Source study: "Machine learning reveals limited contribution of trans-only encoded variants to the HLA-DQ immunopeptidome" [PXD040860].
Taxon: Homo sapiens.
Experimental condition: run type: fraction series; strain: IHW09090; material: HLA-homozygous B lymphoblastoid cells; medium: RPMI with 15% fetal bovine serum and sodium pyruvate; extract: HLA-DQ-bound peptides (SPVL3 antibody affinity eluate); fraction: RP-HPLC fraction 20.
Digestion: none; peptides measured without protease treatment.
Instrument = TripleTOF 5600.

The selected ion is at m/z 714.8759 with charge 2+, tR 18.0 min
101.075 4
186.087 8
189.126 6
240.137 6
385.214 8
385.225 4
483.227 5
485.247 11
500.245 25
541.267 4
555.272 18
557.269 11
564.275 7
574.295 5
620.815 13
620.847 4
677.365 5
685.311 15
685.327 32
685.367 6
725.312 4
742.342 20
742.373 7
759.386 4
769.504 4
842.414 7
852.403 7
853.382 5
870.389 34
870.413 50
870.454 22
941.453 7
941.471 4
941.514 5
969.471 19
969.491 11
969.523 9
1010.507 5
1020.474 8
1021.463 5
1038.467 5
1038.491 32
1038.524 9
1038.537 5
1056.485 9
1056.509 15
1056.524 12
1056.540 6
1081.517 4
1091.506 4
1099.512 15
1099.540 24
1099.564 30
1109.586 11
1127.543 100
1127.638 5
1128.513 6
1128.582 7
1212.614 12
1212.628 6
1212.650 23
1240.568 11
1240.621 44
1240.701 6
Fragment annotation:
* 1127.543 = b11
* 870.413 = b8
* 1240.621 = b12
* 1038.491 = b10-H2O
* 685.327 = b6
* 500.245 = b4
* 742.342 = b7
* 969.471 = b9
* 555.272 = b11-H2O++
* 1056.509 = b10
* 620.815 = b12++
* 485.247 = b9++
* 557.269 = b5
* 385.214 = b3
* 186.087 = internal GQ
* 842.414 = a8
* 564.275 = b11++
* 852.403 = b8-H2O
* 189.126 = y2
* 1212.628 = a12
* 677.365 = b13++
* 853.382 = b8-NH3
* 483.227 = b4-NH3
* 725.312 = b7-NH3
Rank 1: RIDDGQGQVSAILG
P(correct): 99%
Modified residues: none | Calculated monoisotopic mass: 1427.7369 Da | Mass error: +0.3 ppm | Share of listed intensity explained: 55% | Source protein: Repulsive guidance molecule B (RGMB, Q6NW40) | Precursor neutral mass: 1427.737 Da | Residues the ladder does not order: R1-D3